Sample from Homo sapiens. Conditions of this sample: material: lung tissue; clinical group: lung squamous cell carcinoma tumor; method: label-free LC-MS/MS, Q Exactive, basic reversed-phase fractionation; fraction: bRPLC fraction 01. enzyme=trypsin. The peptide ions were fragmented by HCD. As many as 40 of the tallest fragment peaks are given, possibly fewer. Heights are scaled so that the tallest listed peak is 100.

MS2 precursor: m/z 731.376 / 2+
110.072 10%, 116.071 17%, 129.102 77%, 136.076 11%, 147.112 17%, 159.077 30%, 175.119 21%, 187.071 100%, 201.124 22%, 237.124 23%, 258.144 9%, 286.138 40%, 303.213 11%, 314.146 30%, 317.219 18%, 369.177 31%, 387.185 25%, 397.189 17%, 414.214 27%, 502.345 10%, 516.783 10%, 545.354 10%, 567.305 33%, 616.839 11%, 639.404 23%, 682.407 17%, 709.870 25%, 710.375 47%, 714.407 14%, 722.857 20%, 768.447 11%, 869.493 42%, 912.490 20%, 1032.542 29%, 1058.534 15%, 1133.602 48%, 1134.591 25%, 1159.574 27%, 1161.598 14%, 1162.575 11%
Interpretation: [+43.0058]-DAVTYTEHAKRK - confident, 99%
Calculated mass: 1460.7372 Da | Intensity explained: 33% | Bonds covered: 9 of 11 | Protein match: Histone H4 (H4C1, P62805)
Fragment ions:
110.072 10% (immonium H), 116.071 17% (unknown), 129.102 77% (y1-H2O), 136.076 11% (immonium Y), 147.112 17% (y1), 159.077 30% (unknown), 175.119 21% (unknown), 187.071 100% (unknown), 201.124 22% (unknown), 237.124 23% (unknown), 258.144 9% (unknown), 286.138 40% (unknown), 303.213 11% (y2), 314.146 30% (unknown), 317.219 18% (unknown), 369.177 31% (unknown), 387.185 25% (unknown), 397.189 17% (unknown), 414.214 27% (unknown), 502.345 10% (y4), 516.783 10% (y8^2), 545.354 10% (unknown), 567.305 33% (y9^2), 616.839 11% (y10^2), 639.404 23% (y5), 682.407 17% (unknown), 709.870 25% (unknown), 710.375 47% (unknown), 714.407 14% (unknown), 722.857 20% (parent-NH3^2), 768.447 11% (y6), 869.493 42% (y7), 912.490 20% (unknown), 1032.542 29% (unknown), 1058.534 15% (unknown), 1133.602 48% (y9), 1134.591 25% (unknown), 1159.574 27% (unknown), 1161.598 14% (unknown), 1162.575 11% (unknown)